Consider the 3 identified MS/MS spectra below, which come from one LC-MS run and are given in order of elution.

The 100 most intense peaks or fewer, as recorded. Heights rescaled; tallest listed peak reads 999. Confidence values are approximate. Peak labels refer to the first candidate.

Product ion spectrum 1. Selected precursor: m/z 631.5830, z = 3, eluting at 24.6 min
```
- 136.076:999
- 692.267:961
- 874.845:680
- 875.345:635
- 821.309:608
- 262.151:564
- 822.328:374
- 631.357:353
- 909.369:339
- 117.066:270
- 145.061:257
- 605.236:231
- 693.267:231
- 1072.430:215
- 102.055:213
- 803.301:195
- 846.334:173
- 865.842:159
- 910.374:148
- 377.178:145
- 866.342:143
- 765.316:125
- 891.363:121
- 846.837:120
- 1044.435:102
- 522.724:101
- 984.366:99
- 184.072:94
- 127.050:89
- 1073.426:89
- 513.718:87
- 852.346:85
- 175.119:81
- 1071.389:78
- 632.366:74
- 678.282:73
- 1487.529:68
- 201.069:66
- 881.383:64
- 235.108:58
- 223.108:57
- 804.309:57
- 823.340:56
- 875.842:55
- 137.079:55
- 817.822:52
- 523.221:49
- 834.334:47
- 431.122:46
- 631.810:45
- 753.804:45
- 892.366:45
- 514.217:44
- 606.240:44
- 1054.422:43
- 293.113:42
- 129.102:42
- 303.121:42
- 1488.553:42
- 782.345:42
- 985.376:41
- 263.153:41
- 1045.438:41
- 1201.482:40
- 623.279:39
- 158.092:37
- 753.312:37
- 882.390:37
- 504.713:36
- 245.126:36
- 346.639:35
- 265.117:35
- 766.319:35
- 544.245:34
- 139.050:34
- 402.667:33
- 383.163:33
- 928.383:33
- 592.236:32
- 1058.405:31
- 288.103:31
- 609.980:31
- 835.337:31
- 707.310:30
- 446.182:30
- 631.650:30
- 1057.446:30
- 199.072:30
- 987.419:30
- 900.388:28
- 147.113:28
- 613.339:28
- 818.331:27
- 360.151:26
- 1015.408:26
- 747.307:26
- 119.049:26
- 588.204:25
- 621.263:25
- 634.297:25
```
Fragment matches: 175.119 y1 +R, 262.151 y2 +S, 377.178 y3 +D, 605.236 y4 +C[+125.0477], 303.121 y4(2+), 692.267 y5 +S, 346.639 y5(2+), 821.309 y6 +E, 984.366 y7 +Y, 817.822 y12(2+), 846.334 y13(2+) +G, 874.845 y14(2+) +G, 145.061 b2 +GS, 544.245 b6, 707.310 b7 +Y, 822.328 b8 +D, 909.369 b9 +S, 1072.430 b10 +Y, 1201.482 b11 +E, 158.092 y1-NH3, 245.126 y2-NH3, 360.151 y3-NH3, 588.204 y4-NH3, 803.301 y6-H2O, 865.842 y14-H2O(2+), 127.050 b2-H2O, 184.072 b3-H2O, 402.667 b8-H2O(2+), 891.363 b9-H2O, 446.182 b9-H2O(2+), 1054.422 b10-H2O, 592.236 b11-H2O(2+), 117.066 a2, 1044.435 a10, 265.117 internal YE-CO, 293.113 internal YE, 431.122 internal SC[+125.0477]D, 102.055 E immonium, 136.076 Y immonium, 137.079 Y immonium iso1, 263.153 y2 iso1, 606.240 y4 iso1, 693.267 y5 iso1, 804.309 y6-H2O iso1, 846.837 y13(2+) iso1, 866.342 y14-H2O(2+) iso1, 875.345 y14(2+) iso1, 875.842 y14(2+) iso2, 892.366 b9-H2O iso1, 910.374 b9 iso1, 985.376 y7 iso1, 1045.438 a10 iso1, 1073.426 b10 iso1
Call: GSGGERYDSYESC[+125.0477]DSR
Match confidence: fairly confident

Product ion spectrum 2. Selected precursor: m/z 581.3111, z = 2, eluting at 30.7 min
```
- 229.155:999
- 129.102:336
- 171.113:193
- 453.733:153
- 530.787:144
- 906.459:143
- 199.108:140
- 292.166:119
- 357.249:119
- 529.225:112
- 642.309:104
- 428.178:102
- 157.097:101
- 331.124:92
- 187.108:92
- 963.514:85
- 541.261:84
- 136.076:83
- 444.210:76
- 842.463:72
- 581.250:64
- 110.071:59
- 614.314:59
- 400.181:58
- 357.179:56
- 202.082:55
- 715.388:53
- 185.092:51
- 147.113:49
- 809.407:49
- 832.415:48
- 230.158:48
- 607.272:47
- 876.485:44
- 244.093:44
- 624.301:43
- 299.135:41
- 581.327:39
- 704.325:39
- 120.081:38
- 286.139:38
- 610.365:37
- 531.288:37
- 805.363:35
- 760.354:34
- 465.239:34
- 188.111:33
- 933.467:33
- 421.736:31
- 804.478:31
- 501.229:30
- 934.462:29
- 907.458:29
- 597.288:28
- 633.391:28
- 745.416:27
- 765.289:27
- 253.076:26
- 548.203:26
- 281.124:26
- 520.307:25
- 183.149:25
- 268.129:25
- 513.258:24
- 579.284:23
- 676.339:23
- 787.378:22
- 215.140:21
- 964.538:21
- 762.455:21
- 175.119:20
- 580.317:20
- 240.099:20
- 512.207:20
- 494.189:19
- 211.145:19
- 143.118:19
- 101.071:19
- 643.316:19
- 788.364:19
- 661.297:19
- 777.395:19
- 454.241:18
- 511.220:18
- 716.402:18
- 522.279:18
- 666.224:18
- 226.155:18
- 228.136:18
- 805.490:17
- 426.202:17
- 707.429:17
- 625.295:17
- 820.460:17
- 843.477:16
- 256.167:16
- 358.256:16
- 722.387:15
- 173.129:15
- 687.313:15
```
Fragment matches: 229.155 y2 +PL, 357.249 y3 +K, 633.391 y5 +LY, 876.485 y7 +NE, 963.514 y8 +S, 530.787 y9(2+) +P, 199.108 b2 +TP, 286.139 b3 +S, 400.181 b4 +N, 529.225 b5 +E, 642.309 b6 +L, 933.467 b8 +YK, 211.145 y2-H2O, 745.416 y6-NH3, 522.279 y9-NH3(2+), 268.129 b3-H2O, 511.220 b5-H2O, 624.301 b6-H2O, 171.113 a2, 501.229 a5, 614.314 a6, 157.097 internal PS-CO, 185.092 internal PS, 202.082 internal SN, 226.155 internal KP, 244.093 internal NE, 281.124 internal PSN-H2O, 292.166 internal YK, 299.135 internal PSN, 331.124 internal SNE, 357.179 internal NEL, 428.178 internal PSNE, 444.210 internal SNEL, 541.261 internal PSNEL, 704.325 internal PSNELY, 136.076 Y immonium, 230.158 y2 iso1, 358.256 y3 iso1, 531.288 y9(2+) iso1, 643.316 b6 iso1
Call: TPSNELYKPL
Match confidence: confident
Specificity: one end was not made by the enzyme
Order not fixed by the main ion series: P9-L10

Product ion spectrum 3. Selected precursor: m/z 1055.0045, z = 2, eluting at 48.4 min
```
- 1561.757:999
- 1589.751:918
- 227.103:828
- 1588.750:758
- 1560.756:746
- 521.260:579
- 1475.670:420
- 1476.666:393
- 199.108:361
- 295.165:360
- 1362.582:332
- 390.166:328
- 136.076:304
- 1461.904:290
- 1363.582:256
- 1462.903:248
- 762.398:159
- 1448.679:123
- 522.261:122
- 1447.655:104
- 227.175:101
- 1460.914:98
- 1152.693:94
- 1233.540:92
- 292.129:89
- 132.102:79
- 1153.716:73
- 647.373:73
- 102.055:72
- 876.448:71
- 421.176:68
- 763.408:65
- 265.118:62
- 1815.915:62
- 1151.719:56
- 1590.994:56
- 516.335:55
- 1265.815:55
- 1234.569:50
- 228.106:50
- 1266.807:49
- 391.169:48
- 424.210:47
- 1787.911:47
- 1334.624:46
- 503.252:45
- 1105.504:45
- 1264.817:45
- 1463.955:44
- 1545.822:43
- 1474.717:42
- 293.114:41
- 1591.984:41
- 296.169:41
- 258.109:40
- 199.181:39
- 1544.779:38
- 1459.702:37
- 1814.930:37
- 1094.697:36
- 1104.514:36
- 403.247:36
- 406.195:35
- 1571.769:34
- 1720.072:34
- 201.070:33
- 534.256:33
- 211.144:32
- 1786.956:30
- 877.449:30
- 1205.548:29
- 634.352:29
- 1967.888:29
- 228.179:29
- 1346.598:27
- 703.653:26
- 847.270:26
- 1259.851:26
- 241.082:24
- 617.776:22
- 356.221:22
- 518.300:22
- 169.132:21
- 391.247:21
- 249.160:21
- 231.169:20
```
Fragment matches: 132.102 y1 +L, 295.165 y2 +Y, 424.210 y3 +E, 521.260 y4 +P, 634.352 y5 +I, 403.247 b3 +RVF, 516.335 b4 +I, 647.373 b5 +M, 762.398 b6 +D, 876.448 b7 +N, 1104.514 b8 +C[+125.0477], 1233.540 b9 +E, 1362.582 b10 +E, 1475.670 b11 +L, 1588.750 b12 +I, 406.195 y3-H2O, 503.252 y4-H2O, 1205.548 a9, 1560.756 a12, 356.221 internal ELI, 390.166 internal PEY, 102.055 E immonium, 136.076 Y immonium, 296.169 y2 iso1, 391.169 internal PEY iso1, 522.261 y4 iso1, 763.408 b6 iso1, 877.449 b7 iso1, 1363.582 b10 iso1, 1476.666 b11 iso1, 1561.757 a12 iso1, 1589.751 b12 iso1
Call: RVFIMDNC[+125.0477]EELIPEYL
Match confidence: fairly confident

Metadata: The material is from Homo sapiens. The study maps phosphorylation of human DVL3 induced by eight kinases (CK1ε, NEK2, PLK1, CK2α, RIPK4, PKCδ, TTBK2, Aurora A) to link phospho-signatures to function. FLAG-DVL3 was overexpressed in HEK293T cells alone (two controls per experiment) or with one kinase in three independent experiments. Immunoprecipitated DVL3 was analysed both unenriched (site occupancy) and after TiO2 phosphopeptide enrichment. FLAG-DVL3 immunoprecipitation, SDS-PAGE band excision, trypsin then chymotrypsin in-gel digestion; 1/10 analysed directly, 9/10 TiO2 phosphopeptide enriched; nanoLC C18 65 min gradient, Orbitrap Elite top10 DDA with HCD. Sample details: strain: HEK293T; material: cells, anti-FLAG immunoprecipitate (DVL3 gel band); genotype: FLAG-DVL3 overexpression; treatment: PLK1 co-expression; extract: unenriched digest. Enzymatic digestion was performed using trypsin. Instrument: LTQ Orbitrap Elite, HCD.